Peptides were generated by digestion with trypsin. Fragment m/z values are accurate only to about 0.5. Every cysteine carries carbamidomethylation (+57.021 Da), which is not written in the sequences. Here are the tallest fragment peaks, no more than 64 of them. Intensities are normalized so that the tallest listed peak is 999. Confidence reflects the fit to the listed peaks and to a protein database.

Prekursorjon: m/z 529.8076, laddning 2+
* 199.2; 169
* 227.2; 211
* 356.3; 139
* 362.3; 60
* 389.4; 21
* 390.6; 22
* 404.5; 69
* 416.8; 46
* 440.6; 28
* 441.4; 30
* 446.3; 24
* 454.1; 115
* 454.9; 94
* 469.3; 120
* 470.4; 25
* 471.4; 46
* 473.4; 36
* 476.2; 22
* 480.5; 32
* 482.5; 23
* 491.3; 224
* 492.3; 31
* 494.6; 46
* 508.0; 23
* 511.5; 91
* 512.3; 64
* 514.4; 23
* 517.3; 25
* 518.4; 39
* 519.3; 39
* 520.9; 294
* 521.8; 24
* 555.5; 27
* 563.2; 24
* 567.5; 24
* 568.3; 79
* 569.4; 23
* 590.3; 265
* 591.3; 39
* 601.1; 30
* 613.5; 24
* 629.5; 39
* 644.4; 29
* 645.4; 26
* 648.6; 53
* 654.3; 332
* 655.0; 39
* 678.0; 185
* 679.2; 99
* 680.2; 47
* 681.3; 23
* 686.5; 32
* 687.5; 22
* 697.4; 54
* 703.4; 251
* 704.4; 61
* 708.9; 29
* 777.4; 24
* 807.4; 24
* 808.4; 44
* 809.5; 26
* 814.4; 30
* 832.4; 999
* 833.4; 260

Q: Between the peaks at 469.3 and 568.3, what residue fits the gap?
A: The interval measures 99.0 and matches valine (V), residue mass 99.1.

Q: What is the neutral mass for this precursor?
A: Take the m/z, subtract 1.00728, multiply what remains by 2, and you get 1057.601 Da.

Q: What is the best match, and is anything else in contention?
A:
- IIEIVENTK | 99%

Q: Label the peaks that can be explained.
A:
199.2	a2
227.2	b2
356.3	b3
362.3	y3
441.4	a4
469.3	b4
470.4	b4 iso1
491.3	y4
492.3	y4 iso1
520.9	precursor-H2O^2+
568.3	b5
569.4	b5 iso1
590.3	y5
591.3	y5 iso1
697.4	b6
703.4	y6
704.4	y6 iso1
814.4	y7-H2O
832.4	y7
833.4	y7 iso1

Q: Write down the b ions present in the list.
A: b2, b3, b4, b5 and b6.

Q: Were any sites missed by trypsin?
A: No, none.